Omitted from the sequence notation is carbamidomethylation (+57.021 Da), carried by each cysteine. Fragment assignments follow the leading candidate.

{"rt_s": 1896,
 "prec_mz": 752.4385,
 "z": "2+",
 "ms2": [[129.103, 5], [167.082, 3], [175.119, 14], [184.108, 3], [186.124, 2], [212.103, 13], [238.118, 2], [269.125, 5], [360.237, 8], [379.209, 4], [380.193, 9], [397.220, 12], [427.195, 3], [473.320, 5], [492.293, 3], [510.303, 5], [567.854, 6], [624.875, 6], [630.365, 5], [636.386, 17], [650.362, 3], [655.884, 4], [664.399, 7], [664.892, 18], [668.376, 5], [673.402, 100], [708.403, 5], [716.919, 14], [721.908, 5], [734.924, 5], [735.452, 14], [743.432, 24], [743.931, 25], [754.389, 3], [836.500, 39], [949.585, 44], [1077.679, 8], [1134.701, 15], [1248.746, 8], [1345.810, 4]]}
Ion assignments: 175.119 (y1), 184.108 (internal-PN-CO), 186.124 (internal-GK), 212.103 (internal-PN), 238.118 (b3-H2O), 269.125 (internal-PNG), 360.237 (y3), 397.220 (internal-PNGK), 427.195 (b5), 473.320 (y4), 510.303 (internal-PNGKL), 567.854 (y10 2+), 624.875 (y11 2+), 636.386 (y5), 650.362 (b7-H2O), 664.399 (y12-H2O 2+), 664.892 (y12-NH3 2+), 668.376 (b7), 673.402 (y12 2+), 708.403 (y13-NH3 2+), 716.919 (y13 2+), 735.452 (y6), 743.432 (parent-H2O 2+), 743.931 (parent-NH3 2+), 836.500 (y7), 949.585 (y8), 1077.679 (y9), 1134.701 (y10), 1248.746 (y11), 1345.810 (y12)
What it could be: {"ASPNGKLTVYLGKR": 0.99}
Calculated mass: 1502.8569 Da
Backbone bonds with an ion: 12 of 13
Taxon: Homo sapiens

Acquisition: This sample is of Homo sapiens origin. Enzyme used for proteolysis: trypsin. For these spectra the fragmentation method was HCD.